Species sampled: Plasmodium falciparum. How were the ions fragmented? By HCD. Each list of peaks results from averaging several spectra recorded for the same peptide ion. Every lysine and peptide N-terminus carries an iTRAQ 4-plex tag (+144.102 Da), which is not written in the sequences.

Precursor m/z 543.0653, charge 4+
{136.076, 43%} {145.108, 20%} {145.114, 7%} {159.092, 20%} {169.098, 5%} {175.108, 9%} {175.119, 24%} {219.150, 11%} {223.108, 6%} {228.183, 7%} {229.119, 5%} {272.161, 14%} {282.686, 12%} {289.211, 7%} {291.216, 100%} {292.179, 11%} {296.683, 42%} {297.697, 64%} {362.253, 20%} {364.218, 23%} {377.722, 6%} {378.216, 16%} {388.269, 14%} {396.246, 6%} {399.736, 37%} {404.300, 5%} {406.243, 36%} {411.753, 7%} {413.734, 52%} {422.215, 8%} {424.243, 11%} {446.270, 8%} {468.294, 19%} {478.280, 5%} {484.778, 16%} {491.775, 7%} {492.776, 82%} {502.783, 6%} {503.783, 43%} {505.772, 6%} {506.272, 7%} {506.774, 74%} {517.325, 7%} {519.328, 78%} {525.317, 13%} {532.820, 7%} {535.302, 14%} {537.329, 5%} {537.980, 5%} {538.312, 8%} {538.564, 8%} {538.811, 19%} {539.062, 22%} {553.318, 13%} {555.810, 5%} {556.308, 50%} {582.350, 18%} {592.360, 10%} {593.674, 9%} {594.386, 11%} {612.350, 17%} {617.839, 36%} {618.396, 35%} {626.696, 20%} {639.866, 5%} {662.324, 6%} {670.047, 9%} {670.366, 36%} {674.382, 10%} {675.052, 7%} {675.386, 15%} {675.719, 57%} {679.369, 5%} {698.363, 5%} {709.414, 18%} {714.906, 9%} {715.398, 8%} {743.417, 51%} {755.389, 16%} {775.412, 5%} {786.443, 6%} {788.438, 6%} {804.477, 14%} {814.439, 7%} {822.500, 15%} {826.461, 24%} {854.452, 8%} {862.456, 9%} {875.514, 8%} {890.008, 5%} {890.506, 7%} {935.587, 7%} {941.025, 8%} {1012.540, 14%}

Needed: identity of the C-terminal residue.
R, arginine.

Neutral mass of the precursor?
2168.232 Da, the result of (m/z minus 1.00728) times 4.

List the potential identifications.
* FVNNKDVELIDKFR: very high, 99%

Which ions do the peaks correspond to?
y3²⁺ at 297.70, b6²⁺ at 503.78, b8²⁺ at 617.84, y1 at 175.12, prec-NH3⁴⁺ 13C at 539.06, y13³⁺ at 626.70, whole tag at 145.11, prec-NH3⁴⁺ at 538.81, y6²⁺ at 468.29, y4 at 709.41, y8²⁺ at 582.35, y5 at 822.50, int. DKF at 535.30, b7²⁺ at 553.32, y3 at 594.39, b1 at 292.18, b9²⁺ at 674.38, y12³⁺ at 593.67, b5²⁺ at 446.27, prec-H2O⁴⁺ at 538.56, y7²⁺ at 532.82, y12²⁺ 13C at 890.51, y5²⁺ at 411.75, y6 at 935.59, b11²⁺ at 788.44, y12²⁺ at 890.01, y9²⁺ at 639.87

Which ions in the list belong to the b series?
b1, b5, b6, b7, b8, b9 and b11.

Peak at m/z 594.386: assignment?
The ion at m/z 594.386 is y3, corresponding to the last 3 residues (KFR), charge 1+.